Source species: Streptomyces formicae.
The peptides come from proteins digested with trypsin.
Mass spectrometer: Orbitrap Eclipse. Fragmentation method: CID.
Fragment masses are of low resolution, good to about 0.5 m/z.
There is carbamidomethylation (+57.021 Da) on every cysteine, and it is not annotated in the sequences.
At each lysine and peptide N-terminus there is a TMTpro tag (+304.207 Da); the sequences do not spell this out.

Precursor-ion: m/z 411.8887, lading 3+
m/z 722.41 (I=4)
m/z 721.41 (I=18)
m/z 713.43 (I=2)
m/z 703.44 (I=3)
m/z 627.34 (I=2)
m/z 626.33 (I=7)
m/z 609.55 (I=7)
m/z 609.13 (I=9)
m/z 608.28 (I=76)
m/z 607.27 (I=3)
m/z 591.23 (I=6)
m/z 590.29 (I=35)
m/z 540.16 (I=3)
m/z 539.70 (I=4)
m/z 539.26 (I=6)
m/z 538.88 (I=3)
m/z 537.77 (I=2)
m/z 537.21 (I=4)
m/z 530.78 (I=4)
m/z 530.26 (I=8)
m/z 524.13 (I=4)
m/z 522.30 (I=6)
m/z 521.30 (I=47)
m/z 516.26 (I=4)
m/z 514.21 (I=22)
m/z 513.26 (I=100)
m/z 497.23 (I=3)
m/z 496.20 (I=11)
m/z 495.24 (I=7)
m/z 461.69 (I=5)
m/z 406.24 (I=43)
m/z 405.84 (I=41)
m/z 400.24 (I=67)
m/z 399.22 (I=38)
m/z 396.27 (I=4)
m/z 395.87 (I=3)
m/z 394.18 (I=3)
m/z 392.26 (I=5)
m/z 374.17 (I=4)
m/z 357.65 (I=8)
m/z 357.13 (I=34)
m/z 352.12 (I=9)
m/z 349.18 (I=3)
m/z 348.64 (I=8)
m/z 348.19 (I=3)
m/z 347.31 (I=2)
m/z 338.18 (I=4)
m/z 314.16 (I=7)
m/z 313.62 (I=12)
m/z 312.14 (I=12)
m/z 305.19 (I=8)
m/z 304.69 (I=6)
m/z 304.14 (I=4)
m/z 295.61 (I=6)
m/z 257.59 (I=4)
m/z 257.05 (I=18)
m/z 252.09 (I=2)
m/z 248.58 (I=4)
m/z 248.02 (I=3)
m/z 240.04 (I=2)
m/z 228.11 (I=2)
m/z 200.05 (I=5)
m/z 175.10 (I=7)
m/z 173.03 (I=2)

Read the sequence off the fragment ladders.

The precursor at m/z 411.8887 with charge 3+ has a neutral mass of 1232.644 Da.

y ladder, read from the C-terminal end, beginning with water plus a proton (19.018):
y1 175.10: +156.08 = R
y2 312.14: +137.04 = H
y3 399.22: +87.08 = S
y4 513.26: +114.04 = N
y5 626.33: +113.07 = L/I
y6 713.43: +87.10 = S
Beyond the last y ion, up to the whole peptide (MH+): 520.22 = a mass that would fit D + T, or E + S, after taking off the terminal +304.21

Start at 1.007 (a proton) and follow the b series from the N-terminus:
b1 392.26: +391.25 = S with the terminal +304.21
b2 521.30: +129.04 = E
b3 608.28: +86.98 = S
b4 721.41: +113.13 = L/I

Match = SESLNSHR, mass (calc.) = 1232.643 Da. Telling L from I takes more than these masses.

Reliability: 0.99
Peaks accounted for: 175.10 [y1]; 312.14 [y2]; 399.22 [y3]; 513.26 [y4]; 257.05 [y4^2]; 626.33 [y5]; 313.62 [y5^2]; 713.43 [y6]; 357.13 [y6^2]; 392.26 [b1]; 521.30 [b2]; 608.28 [b3]; 721.41 [b4]; 530.26 [b7^2]; 496.20 [y4-NH3]; 590.29 [b3-H2O]; 352.12 [b4-H2O^2]; 406.24 [precursor-H2O^3]; 497.23 [y4-NH3 13C]; 514.21 [y4 13C]; 522.30 [b2 13C]; 591.23 [b3-H2O 13C]; 609.13 [b3 13C]; 627.34 [y5 13C]; 722.41 [b4 13C]